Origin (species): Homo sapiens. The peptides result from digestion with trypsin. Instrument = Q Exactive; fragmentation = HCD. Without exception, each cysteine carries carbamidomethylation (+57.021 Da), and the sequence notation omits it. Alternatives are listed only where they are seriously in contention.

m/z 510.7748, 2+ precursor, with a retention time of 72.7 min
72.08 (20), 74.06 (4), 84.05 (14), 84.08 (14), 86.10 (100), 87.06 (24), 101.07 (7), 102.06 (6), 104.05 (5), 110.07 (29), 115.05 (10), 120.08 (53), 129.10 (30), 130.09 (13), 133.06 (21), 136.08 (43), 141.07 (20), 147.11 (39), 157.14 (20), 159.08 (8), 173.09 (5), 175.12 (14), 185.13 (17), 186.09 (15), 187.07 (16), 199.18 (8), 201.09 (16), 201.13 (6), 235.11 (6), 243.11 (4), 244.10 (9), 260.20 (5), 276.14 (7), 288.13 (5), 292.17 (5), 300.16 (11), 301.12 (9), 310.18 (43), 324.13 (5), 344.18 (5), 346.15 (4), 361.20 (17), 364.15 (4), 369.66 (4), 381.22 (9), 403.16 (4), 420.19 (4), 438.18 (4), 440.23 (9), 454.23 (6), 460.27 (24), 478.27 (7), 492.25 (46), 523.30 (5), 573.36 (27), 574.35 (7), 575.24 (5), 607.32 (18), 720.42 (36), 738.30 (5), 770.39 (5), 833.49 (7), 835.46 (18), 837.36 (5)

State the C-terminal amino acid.
Arginine (R)

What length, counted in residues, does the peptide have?
9 residues.

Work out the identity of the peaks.
175.12: y1 +R
361.20: y2 +W
460.27: y3 +V
573.36: y4 +L
720.42: y5 +F
835.46: y6 +D
115.05: b2 +GG
186.09: b3 +A
301.12: b4 +D
344.18: y2-NH3
87.06: a2
244.10: internal-GAD
72.08: V immonium
86.10: L/I immonium
120.08: F immonium

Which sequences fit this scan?
GGADFLVWR (confidence 0.99)

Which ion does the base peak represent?
Ion: L/I immonium. m/z: 86.10. Corresponds to the immonium ion of leucine or isoleucine.